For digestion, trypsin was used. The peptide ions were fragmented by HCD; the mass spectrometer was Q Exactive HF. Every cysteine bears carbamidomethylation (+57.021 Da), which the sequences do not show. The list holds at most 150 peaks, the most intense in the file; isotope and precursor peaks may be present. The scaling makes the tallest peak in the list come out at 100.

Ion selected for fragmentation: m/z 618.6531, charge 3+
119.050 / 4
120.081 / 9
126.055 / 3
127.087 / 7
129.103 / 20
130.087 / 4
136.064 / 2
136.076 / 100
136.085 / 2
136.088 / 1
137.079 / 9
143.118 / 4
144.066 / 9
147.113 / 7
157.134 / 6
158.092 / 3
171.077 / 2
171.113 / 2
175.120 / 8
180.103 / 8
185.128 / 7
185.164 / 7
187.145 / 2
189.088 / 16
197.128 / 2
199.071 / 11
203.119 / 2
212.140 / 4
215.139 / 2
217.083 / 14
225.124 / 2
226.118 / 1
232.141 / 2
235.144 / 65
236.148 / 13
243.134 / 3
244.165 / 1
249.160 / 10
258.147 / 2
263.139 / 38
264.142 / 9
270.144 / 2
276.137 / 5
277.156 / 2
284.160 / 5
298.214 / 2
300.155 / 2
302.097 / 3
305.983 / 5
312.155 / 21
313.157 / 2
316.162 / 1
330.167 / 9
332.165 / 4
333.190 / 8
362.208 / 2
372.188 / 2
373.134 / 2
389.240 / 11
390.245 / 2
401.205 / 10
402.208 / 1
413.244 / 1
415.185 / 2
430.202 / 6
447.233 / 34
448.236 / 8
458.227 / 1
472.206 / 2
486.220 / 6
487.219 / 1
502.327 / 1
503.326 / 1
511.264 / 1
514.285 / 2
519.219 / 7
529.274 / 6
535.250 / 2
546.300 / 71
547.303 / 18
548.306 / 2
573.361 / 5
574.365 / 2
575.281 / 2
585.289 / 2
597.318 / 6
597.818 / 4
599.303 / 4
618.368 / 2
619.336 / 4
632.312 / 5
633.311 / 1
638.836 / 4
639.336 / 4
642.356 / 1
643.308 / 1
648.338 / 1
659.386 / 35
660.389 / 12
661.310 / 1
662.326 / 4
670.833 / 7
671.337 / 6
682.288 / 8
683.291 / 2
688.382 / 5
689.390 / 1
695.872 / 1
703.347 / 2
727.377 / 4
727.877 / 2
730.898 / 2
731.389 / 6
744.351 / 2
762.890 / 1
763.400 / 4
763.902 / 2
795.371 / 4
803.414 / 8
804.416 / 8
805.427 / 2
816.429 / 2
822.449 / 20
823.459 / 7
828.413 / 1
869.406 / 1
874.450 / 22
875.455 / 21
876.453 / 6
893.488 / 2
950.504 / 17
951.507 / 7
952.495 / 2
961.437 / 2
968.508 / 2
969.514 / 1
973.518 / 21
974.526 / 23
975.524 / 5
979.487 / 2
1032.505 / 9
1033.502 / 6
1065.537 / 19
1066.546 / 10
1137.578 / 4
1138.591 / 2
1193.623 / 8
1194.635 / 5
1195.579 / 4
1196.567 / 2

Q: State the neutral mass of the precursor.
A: 1852.937 Da = 3 × (m/z − 1.00728).

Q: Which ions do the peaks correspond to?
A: 175.120: y1 +R, 232.141: y2 +G, 333.190: y3 +T, 447.233: y4 +N, 546.300: y5 +V, 659.386: y6 +I, 822.449: y7 +Y, 893.488: y8 +A, 950.504: y9 +G, 1065.537: y10 +D, 1193.623: y11 +K, 597.318: y11++, 670.833: y12++ +M[Oxidation], 727.377: y13++ +I, 762.890: y14++ +A, 217.083: b2 +DT, 330.167: b3 +L, 401.205: b4 +A, 514.285: b5 +I, 1032.505: b10, 1195.579: b11 +Y, 158.092: y1-NH3, 316.162: y3-NH3, 430.202: y4-NH3, 529.274: y5-NH3, 642.356: y6-NH3, 638.836: y12-CH4SO++, 662.326: y12-NH3++, 730.898: y14-CH4SO++, 199.071: b2-H2O, 312.155: b3-H2O, 643.308: b6-H2O, 968.508: b10-CH4SO, 189.088: a2, 157.134: internal LA-CO, 185.128: internal LA, 187.145: internal TL-CO, 197.128: internal TL-H2O, 215.139: internal TL, 249.160: internal YI-CO, 276.137: internal M[Oxidation]K, 277.156: internal YI, 298.214: internal LAI, 332.165: internal AIM[Oxidation], 372.188: internal KDGA, 136.076: imm Y, 137.079: imm Y iso1, 313.157: b3-H2O iso1, 402.208: b4 iso1, 448.236: y4 iso1, 547.303: y5 iso1, 548.306: y5 iso2, 597.818: y11++ iso1, 639.336: y12-CH4SO++ iso1, 660.389: y6 iso1, 671.337: y12++ iso1, 727.877: y13++ iso1, 823.459: y7 iso1, 951.507: y9 iso1, 969.514: b10-CH4SO iso1, 1033.502: b10 iso1, 1066.546: y10 iso1, 1194.635: y11 iso1

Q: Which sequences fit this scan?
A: DTLAIM[Oxidation]KDGAYIVNTGR - 99%
Likely interfering peptide: VYVADDALLEK/2 at m/z 618.33, with 147.113: y1, 263.139: b2, 362.208: b3, 389.240: y3, 502.327: y4, 573.361: y5, 803.414: y7, 874.450: y8, 973.518: y9